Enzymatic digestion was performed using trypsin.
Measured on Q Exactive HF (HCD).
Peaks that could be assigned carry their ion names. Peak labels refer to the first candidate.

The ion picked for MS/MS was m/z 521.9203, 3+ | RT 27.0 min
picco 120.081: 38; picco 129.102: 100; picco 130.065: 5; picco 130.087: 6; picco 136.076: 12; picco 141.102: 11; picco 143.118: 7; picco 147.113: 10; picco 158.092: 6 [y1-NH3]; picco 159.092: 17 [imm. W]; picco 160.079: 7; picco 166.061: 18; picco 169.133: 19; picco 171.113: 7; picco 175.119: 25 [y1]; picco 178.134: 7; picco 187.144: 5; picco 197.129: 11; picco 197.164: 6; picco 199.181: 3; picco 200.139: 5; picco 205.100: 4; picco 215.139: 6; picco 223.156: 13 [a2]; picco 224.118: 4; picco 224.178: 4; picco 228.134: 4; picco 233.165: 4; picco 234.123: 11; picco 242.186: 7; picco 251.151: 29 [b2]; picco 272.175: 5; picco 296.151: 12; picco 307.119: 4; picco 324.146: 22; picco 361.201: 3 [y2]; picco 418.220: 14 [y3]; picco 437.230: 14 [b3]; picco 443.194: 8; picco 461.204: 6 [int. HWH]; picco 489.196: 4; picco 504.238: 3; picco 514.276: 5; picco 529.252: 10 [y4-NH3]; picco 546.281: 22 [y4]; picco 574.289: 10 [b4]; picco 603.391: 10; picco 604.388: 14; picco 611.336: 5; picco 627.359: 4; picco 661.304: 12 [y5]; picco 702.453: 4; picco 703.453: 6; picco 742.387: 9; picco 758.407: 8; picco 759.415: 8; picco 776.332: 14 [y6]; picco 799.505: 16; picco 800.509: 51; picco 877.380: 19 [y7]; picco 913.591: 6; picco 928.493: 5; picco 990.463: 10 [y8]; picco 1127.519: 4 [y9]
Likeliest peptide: LHWHITDDQGWR
Reliability: 50%
Also possible: LHWHLTDDQGWR 50%
Measured neutral mass: 1562.739 Da